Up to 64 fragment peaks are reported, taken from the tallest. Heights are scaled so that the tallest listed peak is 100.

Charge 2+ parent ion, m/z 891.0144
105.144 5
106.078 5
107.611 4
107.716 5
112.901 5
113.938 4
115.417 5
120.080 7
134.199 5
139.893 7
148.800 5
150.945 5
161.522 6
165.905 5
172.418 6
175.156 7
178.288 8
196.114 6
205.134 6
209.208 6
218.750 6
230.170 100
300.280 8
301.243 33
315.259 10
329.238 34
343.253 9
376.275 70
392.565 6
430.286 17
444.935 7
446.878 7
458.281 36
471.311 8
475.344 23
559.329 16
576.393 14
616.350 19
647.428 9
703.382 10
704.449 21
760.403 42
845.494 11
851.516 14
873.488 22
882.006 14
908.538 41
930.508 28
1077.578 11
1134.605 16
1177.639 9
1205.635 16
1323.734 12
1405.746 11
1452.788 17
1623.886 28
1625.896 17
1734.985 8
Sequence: (+229.16)-VETGSGIGFGATVK(+229.16) - very strong, 99%
Chemical formula: C74[13C]8H135N17[15N]2O24
Precursor error: +0.3 ppm
Matched intensity: 75%
Bonds covered: 13 of 13
Observed mass: 1780.014 Da
Residues the ladder does not order: none
Peak labels: 120.08 (imm. F) | 230.17 (cleaved tag) | 301.24 (a1) | 329.24 (b1) | 376.28 (y1) | 430.29 (a2) | 458.28 (b2) | 475.34 (y2) | 559.33 (b3) | 576.39 (y3) | 616.35 (b4) | 647.43 (y4) | 703.38 (b5) | 704.45 (y5) | 760.40 (b6) | 845.49 (a7) | 851.52 (y6) | 873.49 (b7) | 882.01 (precursor-18^2) | 908.54 (y7) | 930.51 (b8) | 1077.58 (b9) | 1134.61 (b10) | 1177.64 (a11) | 1205.64 (b11) | 1323.73 (y12) | 1405.75 (b13) | 1452.79 (y13)

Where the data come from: Protease: trypsin. Instrument = Orbitrap Fusion Lumos.